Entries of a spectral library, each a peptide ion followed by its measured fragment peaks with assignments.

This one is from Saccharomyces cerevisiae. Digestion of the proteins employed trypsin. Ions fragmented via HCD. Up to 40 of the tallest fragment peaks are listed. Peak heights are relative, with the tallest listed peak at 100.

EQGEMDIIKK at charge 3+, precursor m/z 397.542
101.071 / 8 [imm Q]
102.055 / 38 [a1]
104.053 / 38 [imm M]
110.072 / 17
120.081 / 14
122.072 / 7
129.066 / 62
129.103 / 100 [y1-H2O]
130.087 / 25 [y1-NH3]
136.076 / 14
141.066 / 17
147.113 / 45 [y1]
159.077 / 26 [int. GE-CO]
175.119 / 9
187.071 / 29 [int. GE]
195.077 / 12
201.124 / 8 [int. DI-CO]
212.104 / 14
223.073 / 9
229.119 / 10 [int. DI]
240.099 / 25 [b2-H2O]
242.188 / 19 [int. IK]
257.199 / 7 [y2-H2O]
260.198 / 16
262.152 / 17
275.209 / 38 [y2]
298.106 / 11 [b3-NH3]
360.162 / 8 [int. MDI]
374.226 / 10 [y6++]
388.293 / 25 [y3]
409.132 / 13
429.743 / 14 [y7-H2O++]
446.171 / 8 [int. QGEM]
501.376 / 15 [y4]
534.269 / 11
535.266 / 17
579.298 / 10
616.406 / 29 [y5]
647.357 / 8
747.453 / 18 [y6]
Confidence: 99%

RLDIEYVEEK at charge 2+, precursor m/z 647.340
102.056 / 3 [imm E]
110.072 / 4
120.082 / 2
129.103 / 10 [y1-H2O]
130.086 / 5 [y1-NH3]
136.076 / 7 [imm Y]
147.113 / 12 [y1]
175.120 / 2
186.125 / 1
199.109 / 4
227.104 / 13
245.116 / 2
249.161 / 7
251.153 / 2
258.144 / 4 [y2-H2O]
276.156 / 6 [y2]
277.156 / 5
337.190 / 3
338.185 / 1
355.199 / 5
373.162 / 2
373.210 / 100
387.192 / 1 [y3-H2O]
486.290 / 4
605.317 / 1
626.325 / 3
627.351 / 3 [b5]
649.358 / 43
790.413 / 2 [b6]
791.417 / 4
861.478 / 2
862.493 / 2
889.487 / 1 [b7]
890.489 / 3
992.522 / 1
1018.523 / 1 [b8]
1019.525 / 6
1046.533 / 1
1120.577 / 2
1148.587 / 2
Confidence: 99%

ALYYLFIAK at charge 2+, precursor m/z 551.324
120.082 / 44 [imm F]
129.103 / 25 [y1-H2O]
130.088 / 12 [y1-NH3]
136.076 / 100 [imm Y]
143.119 / 20
147.114 / 21 [y1]
157.134 / 69 [a2]
171.114 / 11
175.121 / 15
185.130 / 17 [b2]
218.152 / 17 [y2]
221.087 / 13
222.087 / 10
233.167 / 18 [int. LF-CO]
239.095 / 9
249.162 / 9 [int. LY-CO]
258.147 / 9
261.160 / 24 [int. LF]
277.157 / 12 [int. LY]
281.058 / 9
299.140 / 16 [int. YY-CO]
327.137 / 20 [int. YY]
374.243 / 13
424.230 / 9
440.221 / 17 [int. LYY]
464.723 / 10
465.215 / 16
478.309 / 11 [y4]
495.737 / 22
515.241 / 24
529.241 / 13
537.254 / 21
591.389 / 17 [y5]
616.346 / 20
729.436 / 16
754.457 / 25 [y6]
817.487 / 10
841.483 / 15
842.506 / 28
917.518 / 19 [y7]
Confidence: 99%